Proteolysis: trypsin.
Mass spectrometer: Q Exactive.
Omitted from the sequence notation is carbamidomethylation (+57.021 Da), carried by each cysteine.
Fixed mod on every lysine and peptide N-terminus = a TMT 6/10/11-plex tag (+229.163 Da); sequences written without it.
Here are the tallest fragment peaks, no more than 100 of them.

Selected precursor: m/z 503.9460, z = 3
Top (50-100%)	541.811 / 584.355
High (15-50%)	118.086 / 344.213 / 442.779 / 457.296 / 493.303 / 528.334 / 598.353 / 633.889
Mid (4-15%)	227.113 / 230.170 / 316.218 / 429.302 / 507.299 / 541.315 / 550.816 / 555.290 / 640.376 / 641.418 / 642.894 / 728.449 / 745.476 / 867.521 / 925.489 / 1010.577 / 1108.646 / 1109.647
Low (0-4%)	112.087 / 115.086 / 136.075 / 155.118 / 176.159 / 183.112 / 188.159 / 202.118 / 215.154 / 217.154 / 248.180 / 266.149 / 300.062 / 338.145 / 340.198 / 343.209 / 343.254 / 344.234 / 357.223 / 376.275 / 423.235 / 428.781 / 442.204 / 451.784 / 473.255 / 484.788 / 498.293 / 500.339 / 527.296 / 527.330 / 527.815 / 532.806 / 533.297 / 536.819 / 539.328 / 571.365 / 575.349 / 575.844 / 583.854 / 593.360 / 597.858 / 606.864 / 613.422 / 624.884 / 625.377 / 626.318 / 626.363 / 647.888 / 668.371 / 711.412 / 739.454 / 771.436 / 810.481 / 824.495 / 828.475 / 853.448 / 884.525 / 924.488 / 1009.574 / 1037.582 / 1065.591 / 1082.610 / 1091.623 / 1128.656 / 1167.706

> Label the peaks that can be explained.
y(1) at 118.086; y(2) at 217.154; b(1) at 344.213; b(2) at 457.296; b(3) at 528.334; b(4) at 641.418; b(5) at 728.449; b(6)++ at 442.779; b(7)++ at 507.299; y(7)-H3PO4 at 771.436; y(8)-H3PO4 at 884.525; b(6)-NH3 at 867.521; b(7)-H2O++ at 498.293; b(8)-H3PO4 at 1082.610; b(8)-H3PO4++ at 541.811; b(9)-H3PO4++ at 598.353; b(10)-H3PO4++ at 647.888; a(1) at 316.218; a(2) at 429.302; a(3) at 500.339; a(4) at 613.422; internal LSR at 357.223; Imm-R-NH3 at 112.087; intact tag at 230.170

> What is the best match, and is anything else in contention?
NLALSRES(+79.97)LVV - 99%

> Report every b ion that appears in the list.
b1, b2, b3, b4, b5, b6 and b7.